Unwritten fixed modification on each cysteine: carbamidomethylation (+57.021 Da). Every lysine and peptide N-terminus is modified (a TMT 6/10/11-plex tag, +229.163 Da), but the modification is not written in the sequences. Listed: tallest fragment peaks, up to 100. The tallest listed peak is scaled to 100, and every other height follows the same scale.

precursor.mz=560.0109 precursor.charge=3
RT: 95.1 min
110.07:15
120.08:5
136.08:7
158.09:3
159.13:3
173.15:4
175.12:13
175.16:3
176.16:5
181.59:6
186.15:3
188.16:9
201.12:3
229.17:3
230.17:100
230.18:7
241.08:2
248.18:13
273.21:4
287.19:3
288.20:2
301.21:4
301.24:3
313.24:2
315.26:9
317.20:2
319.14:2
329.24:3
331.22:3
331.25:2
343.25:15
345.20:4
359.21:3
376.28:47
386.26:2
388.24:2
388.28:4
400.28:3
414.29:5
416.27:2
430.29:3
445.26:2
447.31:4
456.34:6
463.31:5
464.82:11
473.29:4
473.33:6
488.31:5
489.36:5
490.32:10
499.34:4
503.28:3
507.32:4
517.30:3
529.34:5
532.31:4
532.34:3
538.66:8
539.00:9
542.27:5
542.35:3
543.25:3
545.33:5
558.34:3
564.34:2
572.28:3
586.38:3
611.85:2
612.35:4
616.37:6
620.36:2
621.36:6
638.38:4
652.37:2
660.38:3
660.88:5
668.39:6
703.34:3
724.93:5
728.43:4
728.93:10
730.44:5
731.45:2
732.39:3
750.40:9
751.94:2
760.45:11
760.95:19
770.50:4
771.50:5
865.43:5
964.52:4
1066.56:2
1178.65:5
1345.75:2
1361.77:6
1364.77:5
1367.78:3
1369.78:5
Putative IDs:
1. ILKDEMNK (confidence 99%)
Mods: only the fixed ones
Molecular formula: C66[13C]12H135N14[15N]3O20S
Theoretical neutral mass: 1677.0104 Da
Precursor mass error: +0.3 ppm
Intensity explained: 39%
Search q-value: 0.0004
Order not shown by the fragments: none
Identified fragments:
230.17	whole tag
376.28	y_1
343.25	b_1
464.82	b_4(2+)
490.32	y_2
315.26	a_1
750.40	y_4
668.39	y_7(2+)
456.34	b_2
621.36	y_3
865.43	y_5
529.34	b_5(2+)
473.29	y_2-NH3
586.38	int LKD
732.39	y_4-H2O
611.85	y_6(2+)

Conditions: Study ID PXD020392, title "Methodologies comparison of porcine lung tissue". The analysed material came from Sus scrofa domesticus. Sample details: material: lung tissue; tmt mix: control and hydrogen sulfide inhalation lung samples; fraction: fraction 4. Digestion protease: trypsin. How were the spectra acquired? On Orbitrap Fusion Lumos, using HCD.